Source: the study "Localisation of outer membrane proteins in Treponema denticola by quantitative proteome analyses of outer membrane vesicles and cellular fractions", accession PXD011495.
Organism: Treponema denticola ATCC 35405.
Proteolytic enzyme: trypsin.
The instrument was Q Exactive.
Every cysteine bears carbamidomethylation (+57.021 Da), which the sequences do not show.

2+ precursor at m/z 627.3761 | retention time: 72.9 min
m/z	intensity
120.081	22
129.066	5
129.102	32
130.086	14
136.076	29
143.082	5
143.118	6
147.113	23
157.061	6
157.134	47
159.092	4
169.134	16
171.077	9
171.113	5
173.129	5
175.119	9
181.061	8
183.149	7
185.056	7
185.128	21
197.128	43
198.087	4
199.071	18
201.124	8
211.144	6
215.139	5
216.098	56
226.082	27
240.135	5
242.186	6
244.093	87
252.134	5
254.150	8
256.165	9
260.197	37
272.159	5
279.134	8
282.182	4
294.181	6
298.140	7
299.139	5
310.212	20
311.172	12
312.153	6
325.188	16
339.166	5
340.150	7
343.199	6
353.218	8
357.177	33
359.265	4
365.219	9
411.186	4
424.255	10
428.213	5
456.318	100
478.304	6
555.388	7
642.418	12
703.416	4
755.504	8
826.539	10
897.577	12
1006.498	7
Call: NEIAALSVPVIK
Posterior probability: 99%
Modifications: none
Mass error: -1.1 ppm
Bond coverage: 10 of 11
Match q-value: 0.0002
Measured neutral mass: 1252.738 Da
Order taken from the database: N1-E2
Interpreted peaks: y1-H2O at 129.102, y1-NH3 at 130.086, internal-AA at 143.082, y1 at 147.113, internal-IA-CO at 157.134, internal-VP-CO at 169.134, internal-LS-CO at 173.129, internal-IA at 185.128, internal-VP at 197.128, internal-LS at 201.124, a2 at 216.098, b2-H2O at 226.082, y2-H2O at 242.186, b2 at 244.093, internal-ALS-H2O at 254.150, internal-IAA at 256.165, y2 at 260.197, internal-ALS at 272.159, internal-PVI at 310.212, b3-H2O at 339.166, b3-NH3 at 340.150, internal-AALS at 343.199, b3 at 357.177, y3 at 359.265, b4-NH3 at 411.186, b4 at 428.213, y4 at 456.318, y5 at 555.388, y6 at 642.418, y7 at 755.504, y8 at 826.539, y9 at 897.577